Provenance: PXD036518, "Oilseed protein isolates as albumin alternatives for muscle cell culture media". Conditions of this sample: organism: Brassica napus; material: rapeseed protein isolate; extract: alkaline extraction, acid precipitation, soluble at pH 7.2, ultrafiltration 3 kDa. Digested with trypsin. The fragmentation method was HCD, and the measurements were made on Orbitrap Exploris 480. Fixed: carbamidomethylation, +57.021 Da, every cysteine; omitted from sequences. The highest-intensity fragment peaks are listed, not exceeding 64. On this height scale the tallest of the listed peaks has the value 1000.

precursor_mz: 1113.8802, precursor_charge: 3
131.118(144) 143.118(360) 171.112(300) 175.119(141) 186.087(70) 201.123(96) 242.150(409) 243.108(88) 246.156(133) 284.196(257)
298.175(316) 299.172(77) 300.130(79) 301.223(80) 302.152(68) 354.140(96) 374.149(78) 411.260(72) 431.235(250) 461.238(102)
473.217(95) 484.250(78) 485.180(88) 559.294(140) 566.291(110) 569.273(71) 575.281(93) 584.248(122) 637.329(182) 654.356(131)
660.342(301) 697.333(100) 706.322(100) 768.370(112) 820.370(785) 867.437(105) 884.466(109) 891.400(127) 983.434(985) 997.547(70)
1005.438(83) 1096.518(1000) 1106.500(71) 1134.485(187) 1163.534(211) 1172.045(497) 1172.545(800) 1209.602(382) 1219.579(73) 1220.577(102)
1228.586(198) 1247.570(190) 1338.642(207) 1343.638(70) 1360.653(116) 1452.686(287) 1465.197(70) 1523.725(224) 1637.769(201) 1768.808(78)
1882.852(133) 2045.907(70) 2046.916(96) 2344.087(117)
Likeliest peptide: GILQGNAMVLPK(lac)YNMNANEILYCTQGQAR (0.75)
Precursor neutral mass: 3338.619 Da
Peaks accounted for:
1096.518 y9
983.434 y8
1172.545 y19(2+) iso1
820.370 y7
1172.045 y19(2+)
242.150 int LQ
1209.602 y10
143.118 a2
298.175 int PK(lac)
660.342 y6
171.112 b2
1452.686 y12
284.196 b3
431.235 y4
1523.725 y13
1163.534 y19-17(2+)
1338.642 y11
1637.769 y14
1228.586 y20(2+)
637.329 b7-17
175.119 y1
559.294 y5
1882.852 y16
246.156 y2
654.356 b7
768.370 b8-17
566.291 b6-17
884.466 b9
867.437 b9-17
461.238 int PK(lac)Y
706.322 int PK(lac)YNM
2046.916 y17 iso1
575.281 int PK(lac)YN
243.108 int GNA
300.130 int QGN
1768.808 y15
374.149 int GNAM
299.172 int LQG
1219.579 y20-18(2+)
411.260 int LPK(lac)
997.547 b10
186.087 int QG
1343.638 y22(2+)
2045.907 y17
302.152 int AMV